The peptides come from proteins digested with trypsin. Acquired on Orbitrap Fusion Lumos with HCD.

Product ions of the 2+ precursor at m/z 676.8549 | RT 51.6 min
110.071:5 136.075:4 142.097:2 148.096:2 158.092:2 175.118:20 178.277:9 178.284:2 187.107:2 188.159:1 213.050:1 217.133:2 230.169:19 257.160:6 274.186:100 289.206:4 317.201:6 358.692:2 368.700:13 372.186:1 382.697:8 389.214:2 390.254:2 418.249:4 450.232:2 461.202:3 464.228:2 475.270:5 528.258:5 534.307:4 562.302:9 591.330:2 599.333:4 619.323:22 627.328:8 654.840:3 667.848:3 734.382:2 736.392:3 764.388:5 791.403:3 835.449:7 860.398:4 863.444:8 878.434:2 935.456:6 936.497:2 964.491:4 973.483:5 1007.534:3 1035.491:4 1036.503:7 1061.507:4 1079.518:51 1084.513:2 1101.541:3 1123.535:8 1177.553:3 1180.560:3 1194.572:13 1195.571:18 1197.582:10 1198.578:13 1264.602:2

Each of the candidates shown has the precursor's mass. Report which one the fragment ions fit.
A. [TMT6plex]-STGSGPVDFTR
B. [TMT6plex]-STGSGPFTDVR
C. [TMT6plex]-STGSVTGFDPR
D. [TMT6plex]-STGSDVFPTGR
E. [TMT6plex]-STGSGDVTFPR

B; [TMT6plex]-STGSGPFTDVR. b and y ions with a match: 11 for A, 16 for B, 9 for C, 9 for D and 11 for E.

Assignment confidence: confident, 99%
Identified fragments: y1-NH3 158.092; y1 175.118; tag ion 230.169; y2-NH3 257.160; y2 274.186; a1 289.206; b1 317.201; y6-H2O 2+ 358.692; y3-NH3 372.186; y3 389.214; a2 390.254; b2 418.249; internal PFTD 461.202; b3 475.270; a4 534.307; b4 562.302; a5 591.330; b5 619.323; p-H2O 2+ 667.848; y6 734.382; y7 791.403; a7 835.449; b7 863.444; y8 878.434; y9 935.456; a8 936.497; b8 964.491; y10 1036.503; b9-H2O 1061.507; b9 1079.518